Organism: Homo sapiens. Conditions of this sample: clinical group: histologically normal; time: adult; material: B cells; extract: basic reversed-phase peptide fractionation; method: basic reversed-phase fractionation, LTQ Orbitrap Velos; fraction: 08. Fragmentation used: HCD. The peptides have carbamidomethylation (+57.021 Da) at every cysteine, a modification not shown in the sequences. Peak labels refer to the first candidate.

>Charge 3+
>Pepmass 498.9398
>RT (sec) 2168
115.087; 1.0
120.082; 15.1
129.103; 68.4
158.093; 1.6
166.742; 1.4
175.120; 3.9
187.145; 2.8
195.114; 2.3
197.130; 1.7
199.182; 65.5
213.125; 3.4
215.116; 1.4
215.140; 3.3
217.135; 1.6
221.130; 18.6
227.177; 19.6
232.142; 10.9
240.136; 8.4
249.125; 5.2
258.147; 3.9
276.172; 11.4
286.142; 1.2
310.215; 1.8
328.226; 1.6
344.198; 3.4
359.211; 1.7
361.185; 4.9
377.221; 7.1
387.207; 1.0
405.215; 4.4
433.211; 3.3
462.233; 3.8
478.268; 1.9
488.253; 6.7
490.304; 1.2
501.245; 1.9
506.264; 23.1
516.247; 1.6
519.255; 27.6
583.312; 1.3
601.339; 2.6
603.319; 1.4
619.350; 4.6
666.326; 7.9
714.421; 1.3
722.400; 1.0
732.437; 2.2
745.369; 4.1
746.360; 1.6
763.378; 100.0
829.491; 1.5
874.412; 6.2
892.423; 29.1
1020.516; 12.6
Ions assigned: y1 +R 175.120, y2 +G 232.142, y3 +E 361.185, y4 +T 462.233, y5 +G 519.255, y6 +F 666.326, y7 +P 763.378, y8 +E 892.423, y9 +K 1020.516, b2 +IL 227.177, b3 +T 328.226, b6 +FKE 732.437, b7 +P 829.491, y1-17 158.093, y2-17 215.116, y5-18 501.245, y7-18 745.369, y8-18 874.412, b3-18 310.215, b6-18 714.421, a2 199.182, internal LT-28 187.145, internal LT-18 197.130, internal LT 215.140, internal TF-28 221.130, internal KE-18 240.136, internal TF 249.125, internal KE 258.147, internal FK 276.172, internal TFK-18 359.211, internal TFK 377.221, internal FKE-18 387.207, internal FKE 405.215, internal LTFK 490.304, internal TFKE 506.264, imm F 120.082
Peptide candidates:
#1 ILTFKEPFGTEGR (prob. 99%)
PTMs: none | Monoisotopic mass: 1493.7878 Da | Matched intensity: 79% | Backbone bonds with an ion: 11 of 12 | Source protein: Glucose-6-phosphate 1-dehydrogenase (G6PD, P11413) | Position in protein: 234-246 | Protein's organism: Homo sapiens | Order taken from the database: none